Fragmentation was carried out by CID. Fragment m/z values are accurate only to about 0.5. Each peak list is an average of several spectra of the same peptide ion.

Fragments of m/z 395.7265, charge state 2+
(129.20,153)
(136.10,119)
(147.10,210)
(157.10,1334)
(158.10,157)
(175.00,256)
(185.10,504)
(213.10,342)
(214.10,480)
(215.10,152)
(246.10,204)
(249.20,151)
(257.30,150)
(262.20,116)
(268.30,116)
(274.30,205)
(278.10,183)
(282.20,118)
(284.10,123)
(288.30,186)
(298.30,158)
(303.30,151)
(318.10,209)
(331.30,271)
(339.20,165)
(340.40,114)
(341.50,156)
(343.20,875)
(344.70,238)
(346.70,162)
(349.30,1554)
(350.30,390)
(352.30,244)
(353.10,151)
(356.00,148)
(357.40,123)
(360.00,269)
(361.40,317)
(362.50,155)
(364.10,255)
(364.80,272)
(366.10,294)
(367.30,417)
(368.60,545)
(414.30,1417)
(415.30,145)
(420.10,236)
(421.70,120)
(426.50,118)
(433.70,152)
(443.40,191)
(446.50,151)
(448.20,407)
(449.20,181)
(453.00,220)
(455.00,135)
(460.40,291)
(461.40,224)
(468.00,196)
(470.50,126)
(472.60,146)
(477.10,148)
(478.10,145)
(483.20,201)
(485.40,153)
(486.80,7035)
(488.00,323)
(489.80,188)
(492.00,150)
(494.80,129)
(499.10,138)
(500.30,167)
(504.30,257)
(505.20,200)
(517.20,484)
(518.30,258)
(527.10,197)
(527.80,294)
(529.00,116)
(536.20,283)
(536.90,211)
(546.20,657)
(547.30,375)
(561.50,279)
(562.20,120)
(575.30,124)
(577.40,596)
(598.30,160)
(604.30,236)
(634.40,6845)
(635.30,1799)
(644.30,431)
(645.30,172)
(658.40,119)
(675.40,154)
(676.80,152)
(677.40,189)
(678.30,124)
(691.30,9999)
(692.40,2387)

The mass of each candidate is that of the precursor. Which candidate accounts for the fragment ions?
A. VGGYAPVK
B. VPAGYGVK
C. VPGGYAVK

Choice A, VGGYAPVK. The b and y ion matches total 12 for A, 8 for B and 5 for C.

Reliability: confident
Identified fragments: 691.30 = y7, 634.40 = y6, 692.40 = y7 isotope, 635.30 = y6 isotope, 414.30 = y4, 157.10 = b2, 343.20 = y3, 577.40 = y5, 214.10 = b3, 644.30 = b7, 448.20 = b5, 147.10 = y1, 246.10 = y2, 645.30 = b7 isotope, 415.30 = y4 isotope